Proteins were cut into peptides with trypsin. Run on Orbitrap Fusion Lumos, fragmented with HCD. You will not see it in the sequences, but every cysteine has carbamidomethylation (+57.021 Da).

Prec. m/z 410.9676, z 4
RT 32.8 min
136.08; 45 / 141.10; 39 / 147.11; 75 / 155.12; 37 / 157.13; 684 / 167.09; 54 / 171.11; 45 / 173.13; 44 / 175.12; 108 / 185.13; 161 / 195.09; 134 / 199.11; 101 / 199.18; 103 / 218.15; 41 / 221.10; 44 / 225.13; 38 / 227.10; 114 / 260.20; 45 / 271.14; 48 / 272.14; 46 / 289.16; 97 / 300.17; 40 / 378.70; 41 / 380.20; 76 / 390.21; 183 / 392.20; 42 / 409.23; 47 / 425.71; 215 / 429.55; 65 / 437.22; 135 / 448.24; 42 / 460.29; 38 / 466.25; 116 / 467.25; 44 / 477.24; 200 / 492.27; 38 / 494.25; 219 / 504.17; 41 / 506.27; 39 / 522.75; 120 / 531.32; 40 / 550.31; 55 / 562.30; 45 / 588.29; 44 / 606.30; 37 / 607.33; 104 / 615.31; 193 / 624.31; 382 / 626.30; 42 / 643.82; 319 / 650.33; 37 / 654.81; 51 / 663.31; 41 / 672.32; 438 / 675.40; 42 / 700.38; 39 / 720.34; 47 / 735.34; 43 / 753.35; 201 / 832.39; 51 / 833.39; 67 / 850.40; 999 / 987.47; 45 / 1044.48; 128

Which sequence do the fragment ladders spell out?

The 4+ precursor ion, m/z 410.9676, has neutral mass 1639.841 Da.

y series, C-terminal residue first, counted from water plus a proton (19.018):
y1 175.12: +156.10 = R
y2 289.16: +114.04 = N
y3 390.21: +101.05 = T
y4 477.24: +87.03 = S
y5 624.31: +147.07 = F
y6 753.35: +129.04 = E
y7 850.40: +97.05 = P
y8 987.47: +137.07 = H
y9 1044.48: +57.01 = G
Step from the last y ion to MH+: 596.37 = an unread stretch

Sequence with mass gaps: <596.37>GHPEFSTNR.

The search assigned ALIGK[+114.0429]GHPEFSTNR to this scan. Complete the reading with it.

- ALIGK[+114.0429]: calculated 596.365, observed 596.37
The whole peptide comes to 1639.843 Da, against 1639.841 measured.

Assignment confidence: 99%
Peak identities:
y1 175.12
y2 289.16
y3 390.21
y4 477.24
y5 624.31
y6 753.35
y7 850.40
y7++ 425.71
y8 987.47
y9 1044.48
y9++ 522.75
y10++ 643.82
y10+++ 429.55
y11++ 672.32
b2 185.13
y2-NH3 272.14
y5-H2O 606.30
y6-H2O 735.34
y7-H2O 832.39
y7-NH3 833.39
y11-H2O++ 663.31
a2 157.13
internal GH-CO 167.09
internal IG 171.11
internal GH 195.09
internal PE-CO 199.11
internal PE 227.10
internal GK[+114.0429] 300.17
internal K[+114.0429]GH 437.22
internal GK[+114.0429]GH 494.25